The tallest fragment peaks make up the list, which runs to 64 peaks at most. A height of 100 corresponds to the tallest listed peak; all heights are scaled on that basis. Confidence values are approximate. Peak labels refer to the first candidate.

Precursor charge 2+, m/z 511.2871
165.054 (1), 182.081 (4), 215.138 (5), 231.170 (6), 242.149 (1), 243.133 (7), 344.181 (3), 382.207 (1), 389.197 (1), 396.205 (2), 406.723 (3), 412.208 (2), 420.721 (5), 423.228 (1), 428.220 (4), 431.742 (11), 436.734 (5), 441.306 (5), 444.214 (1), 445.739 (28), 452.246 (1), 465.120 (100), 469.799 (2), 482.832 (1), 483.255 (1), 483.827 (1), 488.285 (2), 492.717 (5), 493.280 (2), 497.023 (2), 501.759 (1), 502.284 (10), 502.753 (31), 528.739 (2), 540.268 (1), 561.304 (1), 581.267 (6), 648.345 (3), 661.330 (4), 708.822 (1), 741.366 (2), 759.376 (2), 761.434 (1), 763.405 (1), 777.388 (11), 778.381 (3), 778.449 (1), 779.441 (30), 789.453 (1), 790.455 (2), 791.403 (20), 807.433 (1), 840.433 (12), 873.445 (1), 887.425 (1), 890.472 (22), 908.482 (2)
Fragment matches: 231.170 -> y2; 441.306 -> y4; 779.441 -> y7; 908.482 -> y8; 243.133 -> b2; 581.267 -> b5; 791.403 -> b7; 396.205 -> b7^2; 890.472 -> b8; 445.739 -> b8^2; 761.434 -> y7-H2O; 873.445 -> b8-NH3; 436.734 -> b8-H2O^2; 215.138 -> a2; 763.405 -> a7; 502.284 -> precursor-H2O^2
Peptide: IESNHPIVL, secure, 99%
Calculated monoisotopic mass: 1020.5604 Da | Precursor mass error: -0.7 ppm | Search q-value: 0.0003 | From protein: Importin-5 (IPO5, O00410) | Protein's organism: Homo sapiens | Order not shown by the fragments: S3-H5, P6-I7

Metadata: Sample from Homo sapiens. Experimental condition: material: tumor tissue; clinical group: clear cell renal cell carcinoma; extract: HLA class I peptides (W6/32 immunoprecipitation). Digestion enzyme: none used. Instrument = LTQ Orbitrap; fragmentation = CID.